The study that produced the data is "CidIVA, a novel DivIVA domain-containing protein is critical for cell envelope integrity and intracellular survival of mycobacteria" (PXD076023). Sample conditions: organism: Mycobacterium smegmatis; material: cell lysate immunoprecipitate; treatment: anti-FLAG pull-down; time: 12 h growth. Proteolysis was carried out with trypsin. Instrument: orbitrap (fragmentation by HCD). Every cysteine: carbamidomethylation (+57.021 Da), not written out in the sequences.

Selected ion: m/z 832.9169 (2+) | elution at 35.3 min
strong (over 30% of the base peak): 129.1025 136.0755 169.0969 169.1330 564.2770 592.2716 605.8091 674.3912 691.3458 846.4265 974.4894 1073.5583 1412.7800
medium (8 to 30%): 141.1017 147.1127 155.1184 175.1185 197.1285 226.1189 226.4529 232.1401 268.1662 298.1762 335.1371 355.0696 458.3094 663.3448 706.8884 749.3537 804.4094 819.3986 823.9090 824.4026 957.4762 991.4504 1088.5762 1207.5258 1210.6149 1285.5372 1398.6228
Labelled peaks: y1 +R 175.1185, y2 +G 232.1401, y4 +LI 458.3094, y6 +TD 674.3912, y8 +GD 846.4265, y9 +Q 974.4894, y10 +V 1073.5583, y11 +H 1210.6149, y11++ 605.8091, b5 592.2716, b6 +V 691.3458, b7 +Q 819.3986, b9 +GD 991.4504, b11 +TD 1207.5258, y9-NH3 957.4762, a2 197.1285, a3 298.1762, a5 564.2770, a6 663.3448, prec-H2O++ 823.9090, prec-NH3++ 824.4026
Shortlist:
1) [-17.0265]-QLTEHVQGDTDLIGR	0.99
PTMs: cyclisation to pyroglutamate on the N-terminus
Chemical formula: C70H113N21O26
Precursor mass error: +1.6 ppm
Explained intensity: 62%
Bond coverage: 8 of 14
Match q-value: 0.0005
Order taken from the database: Q1-E4, G8-D9, T10-D11